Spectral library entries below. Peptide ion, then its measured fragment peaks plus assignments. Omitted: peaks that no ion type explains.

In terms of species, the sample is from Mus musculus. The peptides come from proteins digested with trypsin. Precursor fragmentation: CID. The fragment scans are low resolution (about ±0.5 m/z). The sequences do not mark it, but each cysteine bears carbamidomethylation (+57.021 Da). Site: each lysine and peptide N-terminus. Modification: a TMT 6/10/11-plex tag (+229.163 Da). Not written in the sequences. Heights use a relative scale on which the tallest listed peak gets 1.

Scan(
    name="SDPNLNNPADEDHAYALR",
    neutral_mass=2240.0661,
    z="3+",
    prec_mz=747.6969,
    msms=[(365.73,0.178,"y6 2+"),(432.21,0.684,"b2"),(522.20,0.241,"y4"),(593.25,0.250,"y5"),(620.47,0.220,"y11-H2O 2+"),(629.37,0.977,"y11 2+"),(643.27,0.455,"b4"),(686.43,0.231,"y12 2+"),(712.34,0.207,"y6-H2O"),(730.68,0.821,"y6"),(741.92,0.701,"precursor-H2O 3+"),(756.19,0.216,"b12 2+ or b5"),(824.90,0.245,"b13 2+"),(845.31,0.118,"y7"),(860.20,0.143,"b14 2+"),(870.22,0.270,"b6"),(905.52,1.000,"y16 2+"),(942.00,0.208,"b15 2+"),(974.36,0.153,"y8"),(984.33,0.520,"b7"),(985.33,0.197,"b7 isotope"),(1033.73,0.173,"b17 2+"),(1089.55,0.365,"y9"),(1257.56,0.364,"y11"),(1258.52,0.116,"y11 isotope")]
)
Estimated confidence: almost certain

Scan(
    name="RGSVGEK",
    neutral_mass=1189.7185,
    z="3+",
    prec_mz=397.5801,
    msms=[(265.75,0.155,"b3 2+"),(315.52,0.166,"b4 2+"),(343.93,0.133,"b5 2+"),(376.31,0.884,"y1"),(391.64,1.000,"precursor-H2O 3+"),(408.33,0.339,"b6 2+"),(505.30,0.231,"y2"),(513.24,0.359,"b3-NH3"),(562.22,0.602,"y3")]
)
Estimated confidence: highly likely

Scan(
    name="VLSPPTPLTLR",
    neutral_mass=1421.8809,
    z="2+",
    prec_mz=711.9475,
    msms=[(301.17,0.136,"a1"),(329.24,0.348,"b1"),(442.17,0.424,"b2"),(529.24,0.762,"b3"),(530.15,0.080,"b3 isotope"),(599.29,0.082,"y5"),(702.95,0.734,"precursor-H2O 2+"),(797.28,0.112,"y7"),(824.27,0.304,"b6"),(894.36,1.000,"y8"),(895.36,0.125,"y8 isotope"),(981.46,0.572,"y9"),(1094.68,0.703,"y10")]
)
Estimated confidence: almost certain

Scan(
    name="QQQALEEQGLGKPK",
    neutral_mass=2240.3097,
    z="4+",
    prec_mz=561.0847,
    msms=[(444.55,0.313,"y4 2+"),(473.31,1.000,"y2"),(474.34,0.154,"y2 isotope"),(500.91,0.077,"y5 2+"),(529.17,0.425,"b7 2+ or y6 2+"),(556.66,0.277,"precursor-H2O 4+"),(592.72,0.070,"b8 2+"),(621.35,0.235,"b9 2+"),(677.93,0.303,"b10 2+")]
)
Estimated confidence: almost certain

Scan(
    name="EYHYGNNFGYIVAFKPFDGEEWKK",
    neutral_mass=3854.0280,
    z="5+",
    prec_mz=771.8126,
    msms=[(497.37,0.100,"b6 2+"),(554.15,0.084,"b7 2+"),(618.02,0.225,"y6 2+"),(656.27,0.125,"b9 2+"),(659.18,0.171,"b3"),(660.19,0.056,"b3 isotope"),(724.03,0.401,"y12 3+"),(737.96,0.250,"b10 2+"),(754.97,0.185,"b15 3+"),(756.97,0.598,"y13 3+"),(794.80,0.699,"y14 3+ or b11 2+"),(797.70,0.423,"y9 2+"),(844.05,0.112,"b12 2+"),(849.17,0.301,"y15 3+"),(868.16,1.000,"y16 3+"),(917.17,0.369,"y17 3+"),(993.26,0.108,"y19 3+ or b6"),(1012.15,0.259,"y20 3+")]
)
Estimated confidence: almost certain